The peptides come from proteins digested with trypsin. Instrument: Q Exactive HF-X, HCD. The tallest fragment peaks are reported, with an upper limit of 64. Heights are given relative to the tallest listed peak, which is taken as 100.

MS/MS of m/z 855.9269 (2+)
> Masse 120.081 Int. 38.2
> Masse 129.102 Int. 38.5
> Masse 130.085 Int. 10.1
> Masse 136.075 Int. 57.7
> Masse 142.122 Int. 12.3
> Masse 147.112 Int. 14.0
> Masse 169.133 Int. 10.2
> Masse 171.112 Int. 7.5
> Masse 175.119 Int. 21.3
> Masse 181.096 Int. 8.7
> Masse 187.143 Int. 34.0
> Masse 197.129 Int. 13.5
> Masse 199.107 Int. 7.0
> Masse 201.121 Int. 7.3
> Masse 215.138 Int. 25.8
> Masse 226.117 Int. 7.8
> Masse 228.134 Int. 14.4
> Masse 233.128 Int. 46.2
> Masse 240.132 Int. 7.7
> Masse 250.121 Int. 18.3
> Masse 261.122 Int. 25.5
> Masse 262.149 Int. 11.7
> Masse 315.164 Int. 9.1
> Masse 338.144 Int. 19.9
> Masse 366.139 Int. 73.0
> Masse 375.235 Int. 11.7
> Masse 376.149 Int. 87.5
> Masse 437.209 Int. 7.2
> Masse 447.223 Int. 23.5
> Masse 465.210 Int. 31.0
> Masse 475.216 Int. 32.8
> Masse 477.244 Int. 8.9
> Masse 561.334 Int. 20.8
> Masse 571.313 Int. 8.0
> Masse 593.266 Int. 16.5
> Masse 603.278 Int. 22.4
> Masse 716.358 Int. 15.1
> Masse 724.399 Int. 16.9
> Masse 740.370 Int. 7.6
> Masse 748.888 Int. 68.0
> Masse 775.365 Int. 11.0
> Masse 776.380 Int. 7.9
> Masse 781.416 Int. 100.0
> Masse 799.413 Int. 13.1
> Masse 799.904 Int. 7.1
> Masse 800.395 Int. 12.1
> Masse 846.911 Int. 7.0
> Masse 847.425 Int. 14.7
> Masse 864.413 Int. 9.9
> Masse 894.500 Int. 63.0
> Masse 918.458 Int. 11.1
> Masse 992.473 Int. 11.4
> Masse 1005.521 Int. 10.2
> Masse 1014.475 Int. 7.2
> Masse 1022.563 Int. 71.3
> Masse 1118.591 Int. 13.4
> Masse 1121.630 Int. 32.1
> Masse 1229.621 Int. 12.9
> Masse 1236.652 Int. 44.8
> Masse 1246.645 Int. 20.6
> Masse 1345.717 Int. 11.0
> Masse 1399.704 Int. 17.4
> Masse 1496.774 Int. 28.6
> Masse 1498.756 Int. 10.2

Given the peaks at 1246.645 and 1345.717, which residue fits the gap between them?
Here the gap is 99.072, a match for valine (V) with its residue mass of 99.068.

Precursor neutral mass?
1709.839 Da = 2 × (m/z − 1.00728).

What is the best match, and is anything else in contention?
[+42.0106]-ADHVQSLAQLENLCK, high, 99%

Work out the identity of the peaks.
366.139 is b3, 129.102 is y1-H2O, 465.210 is b4, 1246.645 is y11, 338.144 is a3, 250.121 is y2, 593.266 is b5, 847.425 is y7, 147.112 is y1, 1118.591 is y10, 799.413 is y14++, 1229.621 is y11-NH3, 992.473 is b9, 918.458 is y8, 775.365 is b7-H2O, 1345.717 is y12, 130.085 is y1-NH3, 864.413 is b8, 315.164 is int VQS, 477.244 is y4, 437.209 is a4, 846.911 is parent-H2O++
Further peaks fit a co-eluting peptide: ITPYDVQLGYSVLSR (2+), giving 175.119 is y1, 215.138 is b2, 262.149 is y2, 375.235 is y3, 561.334 is y5, 724.399 is y6, 781.416 is y7, 894.500 is y8, 1022.563 is y9, 1121.630 is y10, 1236.652 is y11, 1496.774 is y13